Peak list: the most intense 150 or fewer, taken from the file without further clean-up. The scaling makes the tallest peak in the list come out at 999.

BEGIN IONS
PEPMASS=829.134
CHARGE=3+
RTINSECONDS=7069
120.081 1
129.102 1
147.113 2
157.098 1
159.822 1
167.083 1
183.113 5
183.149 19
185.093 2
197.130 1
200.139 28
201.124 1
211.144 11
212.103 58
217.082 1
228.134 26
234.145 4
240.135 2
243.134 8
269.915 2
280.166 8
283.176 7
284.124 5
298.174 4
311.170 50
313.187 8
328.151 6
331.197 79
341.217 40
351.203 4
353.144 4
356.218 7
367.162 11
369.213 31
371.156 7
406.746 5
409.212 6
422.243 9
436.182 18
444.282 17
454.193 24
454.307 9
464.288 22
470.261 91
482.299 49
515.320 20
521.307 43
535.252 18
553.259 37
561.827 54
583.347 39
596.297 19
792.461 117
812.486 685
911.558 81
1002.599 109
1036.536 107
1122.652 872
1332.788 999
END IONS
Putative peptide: NLLEISGPETVPLPNVPSIALPSK (confidence 90%)
Formula: C113H189N27O35
Calculated monoisotopic mass: 2484.3839 Da
Intensity explained: 89%
Cleavages seen: 13 of 23
From protein: Charged multivesicular body protein 4b (CHMP4B, Q9H444)
Order not shown by the fragments: N1-L2, S6-V11, P12-L13, P14-N15, P17-I19
Assigned peaks: 129.102 = y1-H2O, 147.113 = y1, 157.098 = y3-H2O++, 167.083 = internal-PS-H2O, 183.113 = internal-IS-H2O, 183.149 = internal-PL-CO, 185.093 = internal-PS, 197.130 = internal-VP, 200.139 = a2, 201.124 = internal-IS, 211.144 = internal-PL, 212.103 = internal-PN, 228.134 = b2, 234.145 = y2, 243.134 = internal-LE, 280.166 = internal-TVP-H2O, 284.124 = internal-GPE, 298.174 = internal-TVP, 311.170 = internal-PNV, 313.187 = y3-H2O, 328.151 = internal-PET, 331.197 = y3, 341.217 = b3, 356.218 = internal-LLE, 369.213 = internal-PSIA, 371.156 = internal-SGPE, 406.746 = y8++, 422.243 = internal-PLPN, 444.282 = y4, 470.261 = b4, 482.299 = internal-PSIAL, 515.320 = y5, 521.307 = internal-PLPNV, 561.827 = y11++, 583.347 = b5, 812.486 = y8, 911.558 = y9, 1036.536 = b10-H2O, 1122.652 = y11, 1332.788 = y13

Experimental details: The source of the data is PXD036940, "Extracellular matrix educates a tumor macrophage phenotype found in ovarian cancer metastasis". The sample under study is from Homo sapiens. Sample details: clinical group: ovarian cancer metastasis; extract: ECM enrichment, urea solubilization, trypsin digest. Protein cleavage by trypsin. Spectra were acquired on Q Exactive.